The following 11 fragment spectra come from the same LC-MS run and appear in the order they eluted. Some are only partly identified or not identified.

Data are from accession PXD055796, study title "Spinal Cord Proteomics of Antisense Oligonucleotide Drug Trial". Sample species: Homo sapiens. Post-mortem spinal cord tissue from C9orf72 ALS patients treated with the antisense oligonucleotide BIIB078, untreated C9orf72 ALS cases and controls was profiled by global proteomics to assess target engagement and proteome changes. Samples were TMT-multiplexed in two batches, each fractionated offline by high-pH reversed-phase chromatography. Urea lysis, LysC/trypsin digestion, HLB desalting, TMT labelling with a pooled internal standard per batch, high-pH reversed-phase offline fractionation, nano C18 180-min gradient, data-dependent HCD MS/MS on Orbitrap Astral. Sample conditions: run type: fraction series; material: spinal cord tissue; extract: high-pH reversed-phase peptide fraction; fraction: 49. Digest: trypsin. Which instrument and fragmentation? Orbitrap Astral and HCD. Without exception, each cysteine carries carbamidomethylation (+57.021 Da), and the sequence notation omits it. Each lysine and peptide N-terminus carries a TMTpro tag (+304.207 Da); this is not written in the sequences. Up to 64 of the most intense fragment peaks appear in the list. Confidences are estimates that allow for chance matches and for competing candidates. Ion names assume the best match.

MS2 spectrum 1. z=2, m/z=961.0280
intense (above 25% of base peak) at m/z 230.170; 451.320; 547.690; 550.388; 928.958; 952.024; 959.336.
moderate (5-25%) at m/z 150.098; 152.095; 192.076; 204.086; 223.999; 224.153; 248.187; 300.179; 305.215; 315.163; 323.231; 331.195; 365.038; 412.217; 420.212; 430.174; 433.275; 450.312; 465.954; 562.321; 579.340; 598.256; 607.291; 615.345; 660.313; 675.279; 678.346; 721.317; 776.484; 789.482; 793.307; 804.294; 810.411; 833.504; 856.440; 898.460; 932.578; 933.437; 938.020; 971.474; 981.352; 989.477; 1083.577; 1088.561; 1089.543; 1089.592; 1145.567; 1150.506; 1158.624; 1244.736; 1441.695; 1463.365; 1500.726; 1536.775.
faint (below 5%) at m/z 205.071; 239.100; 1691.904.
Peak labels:
mz,ion
305.215,whole tag
412.217,int PTNV
433.275,b1
451.320,y1
550.388,y2
562.321,b2
660.313,b3-NH3
776.484,y4
833.504,y5
932.578,y6
952.024,prec-H2O 2+
971.474,b6-H2O
989.477,b6
1088.561,b7
1145.567,b8
1244.736,y9
Peptide call: QEDPTNVGPEVK
Certainty: secure
Calculated mass: 1920.0450 Da; Intensity explained: 25%; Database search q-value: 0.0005; From protein: Constitutive coactivator of peroxisome proliferator-activated receptor gamma (FAM120B, Q96EK7); Precursor neutral mass: 1920.041 Da

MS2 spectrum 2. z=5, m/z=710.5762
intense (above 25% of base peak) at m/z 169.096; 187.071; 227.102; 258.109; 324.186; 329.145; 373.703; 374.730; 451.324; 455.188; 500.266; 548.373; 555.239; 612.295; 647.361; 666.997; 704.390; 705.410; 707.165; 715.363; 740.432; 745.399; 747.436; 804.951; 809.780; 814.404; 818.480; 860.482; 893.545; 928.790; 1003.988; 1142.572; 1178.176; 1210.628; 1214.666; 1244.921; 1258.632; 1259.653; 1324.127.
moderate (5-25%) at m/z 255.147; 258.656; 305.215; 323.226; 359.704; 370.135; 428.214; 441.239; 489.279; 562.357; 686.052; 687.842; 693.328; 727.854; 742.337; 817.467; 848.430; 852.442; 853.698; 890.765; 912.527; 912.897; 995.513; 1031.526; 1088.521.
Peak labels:
mz,ion
305.215,whole tag
451.324,y1
548.373,y2
647.361,b4
704.390,y7-NH3 2+
707.165,prec-NH3 5+
745.399,y16 3+
747.436,y8-H2O 2+
804.951,y9 2+
860.482,b7
Peptide call: AAEAAAAPAESAAPAAGEEPSKEEGEPK
Certainty: uncertain
Precursor neutral mass: 3547.845 Da

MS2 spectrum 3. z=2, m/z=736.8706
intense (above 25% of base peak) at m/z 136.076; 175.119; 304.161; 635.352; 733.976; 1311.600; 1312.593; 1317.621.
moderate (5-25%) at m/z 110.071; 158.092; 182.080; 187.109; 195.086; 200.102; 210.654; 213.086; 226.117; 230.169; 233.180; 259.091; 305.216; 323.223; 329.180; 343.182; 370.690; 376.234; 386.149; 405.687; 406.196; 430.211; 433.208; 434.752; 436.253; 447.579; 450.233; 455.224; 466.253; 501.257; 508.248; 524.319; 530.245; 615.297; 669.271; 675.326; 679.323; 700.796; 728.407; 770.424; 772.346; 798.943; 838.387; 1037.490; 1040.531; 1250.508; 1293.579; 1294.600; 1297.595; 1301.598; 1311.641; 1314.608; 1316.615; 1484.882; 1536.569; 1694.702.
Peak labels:
mz,ion
136.076,imm(Y)
158.092,y1-NH3
175.119,y1
304.161,y2
305.216,whole tag
406.196,int YLE
433.208,y3
436.253,b1
635.352,b3
675.326,y5
838.387,y6
1037.490,y8
1040.531,b6
Peptide call: MAQYLEEER
Certainty: secure
Calculated mass: 1471.7302 Da; Intensity explained: 33%; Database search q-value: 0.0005; From protein: Coiled-coil domain-containing protein 6 (CCDC6, Q16204); Precursor neutral mass: 1471.727 Da

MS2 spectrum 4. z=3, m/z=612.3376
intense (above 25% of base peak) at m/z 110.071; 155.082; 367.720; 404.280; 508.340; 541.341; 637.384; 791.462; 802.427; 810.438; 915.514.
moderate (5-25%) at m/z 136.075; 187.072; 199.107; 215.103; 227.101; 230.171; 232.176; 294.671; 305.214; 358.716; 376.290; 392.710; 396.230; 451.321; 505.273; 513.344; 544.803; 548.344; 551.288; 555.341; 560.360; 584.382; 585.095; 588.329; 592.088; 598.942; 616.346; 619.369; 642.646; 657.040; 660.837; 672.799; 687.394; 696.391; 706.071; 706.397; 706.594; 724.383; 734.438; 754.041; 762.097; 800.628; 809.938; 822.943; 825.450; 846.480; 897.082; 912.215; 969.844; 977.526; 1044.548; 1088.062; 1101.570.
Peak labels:
mz,ion
305.214,whole tag
358.716,y4-H2O 2+
367.720,y4 2+
396.230,y5 2+
451.321,y1
508.340,y2
588.329,b3
619.369,y3-H2O
637.384,y3
687.394,b4
734.438,y4
791.462,y5
802.427,b5
915.514,b6
1044.548,b7
1101.570,b8
Peptide call: GPEVDIEGPEGK
Certainty: secure
Calculated mass: 1833.9969 Da; Intensity explained: 39%; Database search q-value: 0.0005; From protein: Neuroblast differentiation-associated protein AHNAK (AHNAK, Q09666); Precursor neutral mass: 1833.991 Da

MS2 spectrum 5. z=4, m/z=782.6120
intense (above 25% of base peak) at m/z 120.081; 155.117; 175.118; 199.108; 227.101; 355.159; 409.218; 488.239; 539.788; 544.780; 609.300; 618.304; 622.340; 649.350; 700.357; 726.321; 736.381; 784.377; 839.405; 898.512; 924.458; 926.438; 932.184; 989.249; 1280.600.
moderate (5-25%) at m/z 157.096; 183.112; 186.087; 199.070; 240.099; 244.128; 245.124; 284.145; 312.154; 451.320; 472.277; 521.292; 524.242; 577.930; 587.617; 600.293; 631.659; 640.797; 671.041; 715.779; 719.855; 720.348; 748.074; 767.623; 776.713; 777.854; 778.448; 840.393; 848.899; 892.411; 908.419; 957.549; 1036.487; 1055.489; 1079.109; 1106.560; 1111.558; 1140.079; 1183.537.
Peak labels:
mz,ion
120.081,imm(F)
175.118,y1
245.124,y2-NH3
355.159,int PEQ
409.218,y3
521.292,b2
524.242,y4
640.797,y11 2+
649.350,b3
726.321,y6
736.381,b4
839.405,y7
908.419,y8-H2O
926.438,y8
1036.487,y9-H2O
1106.560,b8-CH4SO
1183.537,y10
1280.600,y11
Peptide call: SEQSSM[Oxidation]SIEFGQESPEQSLAMDFSR
Certainty: probable
Calculated mass: 3126.4083 Da; Intensity explained: 35%; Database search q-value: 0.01; From protein: Microtubule-associated protein 1B (MAP1B, P46821); Precursor neutral mass: 3126.419 Da

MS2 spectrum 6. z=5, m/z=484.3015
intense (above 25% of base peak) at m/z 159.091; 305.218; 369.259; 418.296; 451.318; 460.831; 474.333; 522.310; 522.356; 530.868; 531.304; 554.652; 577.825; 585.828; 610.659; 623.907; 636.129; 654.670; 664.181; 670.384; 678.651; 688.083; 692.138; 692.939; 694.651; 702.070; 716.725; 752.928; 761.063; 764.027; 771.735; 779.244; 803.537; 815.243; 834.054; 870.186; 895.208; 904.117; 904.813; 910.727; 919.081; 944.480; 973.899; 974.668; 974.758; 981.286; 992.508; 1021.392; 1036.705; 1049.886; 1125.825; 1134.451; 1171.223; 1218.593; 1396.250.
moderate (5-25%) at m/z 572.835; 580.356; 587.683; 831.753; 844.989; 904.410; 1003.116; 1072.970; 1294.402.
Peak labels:
mz,ion
159.091,imm(W)
369.259,b1 2+
451.318,y1
474.333,b3 2+
522.310,y7 2+
522.356,b4-NH3 2+
530.868,b4 2+
577.825,y8-NH3 2+
580.356,y2
623.907,b5 2+
Peptide call: KPLLWQVGHLGEK
Certainty: secure
Calculated mass: 2416.4776 Da; Intensity explained: 18%; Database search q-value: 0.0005; From protein: Fatty acid 2-hydroxylase (FA2H, Q7L5A8); Precursor neutral mass: 2416.471 Da

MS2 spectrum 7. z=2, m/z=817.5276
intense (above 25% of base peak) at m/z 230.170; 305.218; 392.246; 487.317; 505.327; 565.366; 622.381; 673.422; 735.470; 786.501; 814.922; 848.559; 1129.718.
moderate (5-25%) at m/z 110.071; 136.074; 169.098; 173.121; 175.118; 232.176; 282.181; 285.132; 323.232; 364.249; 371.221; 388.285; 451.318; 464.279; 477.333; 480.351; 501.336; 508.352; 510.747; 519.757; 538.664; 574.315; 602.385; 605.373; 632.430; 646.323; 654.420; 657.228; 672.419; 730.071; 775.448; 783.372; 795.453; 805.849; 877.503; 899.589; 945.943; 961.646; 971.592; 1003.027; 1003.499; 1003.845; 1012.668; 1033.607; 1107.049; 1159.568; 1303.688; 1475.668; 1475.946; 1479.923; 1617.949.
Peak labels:
mz,ion
169.098,int PA
282.181,int IPA
364.249,a1
392.246,b1
451.318,y1
477.333,a2
487.317,b2-H2O
505.327,b2
508.352,int PALLL
565.366,y2
602.385,b3
622.381,y3
673.422,b4
735.470,y4
786.501,b5
848.559,y5
899.589,b6
961.646,y6
1012.668,b7
1129.718,y8
Peptide call: SIPALLLGNK
Certainty: secure
Calculated mass: 1633.0424 Da; Intensity explained: 52%; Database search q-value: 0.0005; From protein: Ras-like protein family member 12 (RASL12, Q9NYN1); Precursor neutral mass: 1633.041 Da

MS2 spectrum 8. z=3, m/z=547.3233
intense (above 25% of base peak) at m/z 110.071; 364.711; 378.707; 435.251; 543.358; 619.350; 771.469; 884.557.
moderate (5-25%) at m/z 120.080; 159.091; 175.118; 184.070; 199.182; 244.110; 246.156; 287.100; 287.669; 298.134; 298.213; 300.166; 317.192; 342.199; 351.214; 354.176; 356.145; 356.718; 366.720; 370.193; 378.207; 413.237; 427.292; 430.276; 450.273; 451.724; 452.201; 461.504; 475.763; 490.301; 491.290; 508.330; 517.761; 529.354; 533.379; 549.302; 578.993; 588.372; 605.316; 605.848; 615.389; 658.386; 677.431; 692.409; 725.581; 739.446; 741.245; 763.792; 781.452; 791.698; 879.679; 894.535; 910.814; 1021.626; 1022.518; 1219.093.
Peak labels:
mz,ion
110.071,imm(H)
159.091,imm(W)
175.118,y1
246.156,y2
298.213,int LIA
300.166,y3-NH3
317.192,y3
342.199,int LLD
370.193,b3-NH3 2+
378.707,b3 2+
413.237,int DLIA
430.276,y4
435.251,b4 2+
491.290,b1
543.358,y5
549.302,b6 2+
605.848,b7 2+
619.350,b2
658.386,y6
771.469,y7
884.557,y8
1021.626,y9
Peptide call: WQHLLDLIAAR
Certainty: secure
Calculated mass: 1638.9531 Da; Intensity explained: 59%; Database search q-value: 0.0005; From protein: Nesprin-1 (SYNE1, Q8NF91); Precursor neutral mass: 1638.948 Da

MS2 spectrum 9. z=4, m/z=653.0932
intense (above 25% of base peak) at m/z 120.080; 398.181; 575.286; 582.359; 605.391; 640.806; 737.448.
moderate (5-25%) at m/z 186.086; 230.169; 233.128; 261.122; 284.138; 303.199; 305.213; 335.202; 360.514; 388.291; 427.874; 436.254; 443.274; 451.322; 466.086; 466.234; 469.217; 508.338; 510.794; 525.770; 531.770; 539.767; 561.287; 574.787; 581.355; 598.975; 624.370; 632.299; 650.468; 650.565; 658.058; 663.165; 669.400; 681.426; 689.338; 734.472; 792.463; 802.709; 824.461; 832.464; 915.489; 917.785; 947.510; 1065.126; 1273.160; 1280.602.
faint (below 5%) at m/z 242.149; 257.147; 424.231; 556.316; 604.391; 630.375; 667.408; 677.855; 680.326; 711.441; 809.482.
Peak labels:
mz,ion
120.080,imm(F)
233.128,int PY-CO
242.149,int IQ
261.122,int PY
305.213,whole tag
335.202,b3 2+
451.322,y1
466.234,b5 2+
539.767,b6 2+
556.316,b2
575.286,b7 2+
582.359,y2
632.299,b8-NH3 2+
640.806,b8 2+
669.400,b3
680.326,b9-H2O 2+
681.426,y3
689.338,b9 2+
792.463,y4-NH3
809.482,y4
1280.602,b8
Peptide call: HNIM[Oxidation]DFAMPYFIQVMK
Certainty: secure
Calculated mass: 2608.3501 Da; Intensity explained: 47%; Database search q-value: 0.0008; From protein: Clathrin heavy chain 1 (CLTC, Q00610); Precursor neutral mass: 2608.344 Da

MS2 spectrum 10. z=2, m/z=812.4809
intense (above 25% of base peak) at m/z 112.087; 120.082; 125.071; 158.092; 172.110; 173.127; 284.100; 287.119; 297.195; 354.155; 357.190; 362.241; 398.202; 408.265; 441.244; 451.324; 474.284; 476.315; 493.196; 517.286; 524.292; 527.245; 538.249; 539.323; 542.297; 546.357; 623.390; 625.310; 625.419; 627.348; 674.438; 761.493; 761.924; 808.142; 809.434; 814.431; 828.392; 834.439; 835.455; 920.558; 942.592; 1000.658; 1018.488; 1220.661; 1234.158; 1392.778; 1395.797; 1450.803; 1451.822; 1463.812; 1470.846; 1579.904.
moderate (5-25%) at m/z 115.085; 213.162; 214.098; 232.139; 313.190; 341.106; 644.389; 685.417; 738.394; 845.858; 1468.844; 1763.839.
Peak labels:
mz,ion
112.087,imm(R-NH3)
158.092,y1-NH3
232.139,y2
362.241,b1
546.357,b3
625.310,y5
738.394,y6
809.434,y7
Peptide call: GLAVGIALVMYGR
Certainty: probable
Calculated mass: 1622.9503 Da; Intensity explained: 12%; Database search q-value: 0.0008; From protein: 26S proteasome non-ATPase regulatory subunit 1 (PSMD1, Q99460); Precursor neutral mass: 1622.947 Da

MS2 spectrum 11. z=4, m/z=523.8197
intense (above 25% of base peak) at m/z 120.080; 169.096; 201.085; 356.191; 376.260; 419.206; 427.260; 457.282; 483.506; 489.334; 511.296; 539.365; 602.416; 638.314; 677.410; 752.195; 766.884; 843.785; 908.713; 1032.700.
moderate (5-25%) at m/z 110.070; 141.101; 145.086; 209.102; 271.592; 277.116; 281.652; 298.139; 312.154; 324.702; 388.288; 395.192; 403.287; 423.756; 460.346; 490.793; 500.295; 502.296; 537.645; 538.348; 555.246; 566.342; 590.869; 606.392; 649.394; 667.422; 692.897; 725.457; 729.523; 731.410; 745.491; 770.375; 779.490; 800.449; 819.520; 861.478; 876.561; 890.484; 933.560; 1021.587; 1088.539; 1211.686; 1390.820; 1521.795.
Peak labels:
mz,ion
324.702,y3-H2O 2+
489.334,b2
502.296,y6-H2O 2+
511.296,y6 2+
538.348,y2
602.416,b3
779.490,y4
1021.587,y6
Peptide call: ALLENLLQNIQSK
Certainty: probable
Calculated mass: 2091.2549 Da; Intensity explained: 14%; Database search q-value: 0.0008; From protein: Inositol polyphosphate 4-phosphatase type II (INPP4B, O15327); Precursor neutral mass: 2091.250 Da